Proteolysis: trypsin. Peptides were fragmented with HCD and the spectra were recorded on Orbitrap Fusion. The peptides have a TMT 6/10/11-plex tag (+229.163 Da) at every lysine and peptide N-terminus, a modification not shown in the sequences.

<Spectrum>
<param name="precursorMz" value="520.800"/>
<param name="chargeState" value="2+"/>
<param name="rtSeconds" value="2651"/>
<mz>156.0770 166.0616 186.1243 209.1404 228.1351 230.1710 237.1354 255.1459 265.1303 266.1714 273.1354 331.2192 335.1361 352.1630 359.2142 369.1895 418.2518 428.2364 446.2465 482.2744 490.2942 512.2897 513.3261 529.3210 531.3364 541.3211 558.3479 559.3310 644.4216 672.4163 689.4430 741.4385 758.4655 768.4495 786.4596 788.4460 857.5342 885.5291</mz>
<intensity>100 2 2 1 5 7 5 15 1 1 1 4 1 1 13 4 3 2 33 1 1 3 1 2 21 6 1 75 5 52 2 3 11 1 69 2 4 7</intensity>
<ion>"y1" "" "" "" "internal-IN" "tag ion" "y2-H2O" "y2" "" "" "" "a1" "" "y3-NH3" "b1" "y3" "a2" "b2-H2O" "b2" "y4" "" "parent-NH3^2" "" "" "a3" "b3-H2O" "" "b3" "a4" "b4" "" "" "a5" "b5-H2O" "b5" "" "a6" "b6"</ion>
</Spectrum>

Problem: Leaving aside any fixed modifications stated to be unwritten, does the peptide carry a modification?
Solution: The answer is no.

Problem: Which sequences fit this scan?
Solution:
  ESIINVH - 99%

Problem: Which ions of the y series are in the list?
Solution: y1, y2, y3 and y4.

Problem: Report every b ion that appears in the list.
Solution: b1, b2, b3, b4, b5 and b6.

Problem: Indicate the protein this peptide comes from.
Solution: Adenylosuccinate synthetase (Adss, Q9Y0Y2), residues 441 to 447 (other genes whose proteins hold it: 1).

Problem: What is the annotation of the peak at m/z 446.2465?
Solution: The annotation at m/z 446.2465 is b2, which stands for the first 2 residues (ES), charge 1+.